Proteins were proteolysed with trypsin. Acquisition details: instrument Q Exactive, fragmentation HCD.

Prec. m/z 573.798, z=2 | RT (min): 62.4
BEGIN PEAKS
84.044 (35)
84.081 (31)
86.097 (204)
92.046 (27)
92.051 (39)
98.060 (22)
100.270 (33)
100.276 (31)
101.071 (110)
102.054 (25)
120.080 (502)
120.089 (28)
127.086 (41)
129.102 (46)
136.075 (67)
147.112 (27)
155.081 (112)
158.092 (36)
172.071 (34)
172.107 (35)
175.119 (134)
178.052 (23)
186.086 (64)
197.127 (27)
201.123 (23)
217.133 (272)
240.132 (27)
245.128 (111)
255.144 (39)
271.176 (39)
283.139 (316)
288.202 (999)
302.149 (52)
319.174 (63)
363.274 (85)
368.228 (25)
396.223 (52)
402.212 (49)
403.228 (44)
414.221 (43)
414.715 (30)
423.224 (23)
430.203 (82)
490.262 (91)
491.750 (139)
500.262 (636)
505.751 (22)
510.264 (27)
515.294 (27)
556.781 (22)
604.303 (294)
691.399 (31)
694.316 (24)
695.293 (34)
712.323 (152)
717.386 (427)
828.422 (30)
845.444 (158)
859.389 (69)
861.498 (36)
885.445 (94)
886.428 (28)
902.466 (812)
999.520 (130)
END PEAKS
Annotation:
175.119 → y1
288.202 → y2
403.228 → y3
490.262 → y4
604.303 → y5
717.386 → y6
845.444 → y7
423.224 → y7^2+
902.466 → y8
999.520 → y9
500.262 → y9^2+
245.128 → b2
302.149 → b3
430.203 → b4
859.389 → b8
158.092 → y1-17
271.176 → y2-17
828.422 → y7-17
414.221 → y7-18^2+
414.715 → y7-17^2+
885.445 → y8-17
491.750 → y9-17^2+
217.133 → a2
402.212 → a4
127.086 → internal PG-28
155.081 → internal PG
186.086 → internal GQ
283.139 → internal PGQ
396.223 → internal PGQL
510.264 → internal PGQLN
84.044 → imm Q-17
86.097 → imm L/I
101.071 → imm Q
120.080 → imm F
Top candidate: FPGQLNSDLR
Probability: 99%
Explained intensity: 85%
Cleavages seen: 9 of 9
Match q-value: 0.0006
Neutral mass: 1145.581 Da